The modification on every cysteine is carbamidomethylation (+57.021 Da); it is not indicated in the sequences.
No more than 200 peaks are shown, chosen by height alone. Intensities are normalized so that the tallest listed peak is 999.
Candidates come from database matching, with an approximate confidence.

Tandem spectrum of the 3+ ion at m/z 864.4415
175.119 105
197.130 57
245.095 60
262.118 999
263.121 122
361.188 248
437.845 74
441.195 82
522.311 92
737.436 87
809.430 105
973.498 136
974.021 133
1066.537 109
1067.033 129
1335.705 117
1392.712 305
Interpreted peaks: 175.119: y1 +R, 522.311: y4 +PIH, 737.436: y6 +KS, 1335.705: y12, 1392.712: y13 +G, 973.498: y18(2+), 1066.537: y20(2+) +GE, 262.118: b2 +FN, 361.188: b3 +V, 809.430: y15-NH3(2+), 245.095: b2-NH3, 197.130: int. PV, 441.195: int. EPVD, 263.121: b2 M+1, 1067.033: y20(2+) M+1
Best hit: FNVVGEPVDELGPVGTEDKSPIHR (prob. 0.90)
Modifications: none | Chemical formula: C114H179N31O38 | Share of listed intensity explained: 93% | Bonds covered: 9 of 23 | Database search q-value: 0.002 | Precursor neutral mass: 2590.303 Da

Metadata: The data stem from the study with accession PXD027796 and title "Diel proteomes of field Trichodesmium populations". Recorded for this sample: organism: Trichodesmium; material: colonies of mixed morphology; setting: open ocean surface, subtropical Atlantic; extract: SDS protein extract, tryptic digest. The proteins had been digested by trypsin. Which instrument? Q Exactive HF.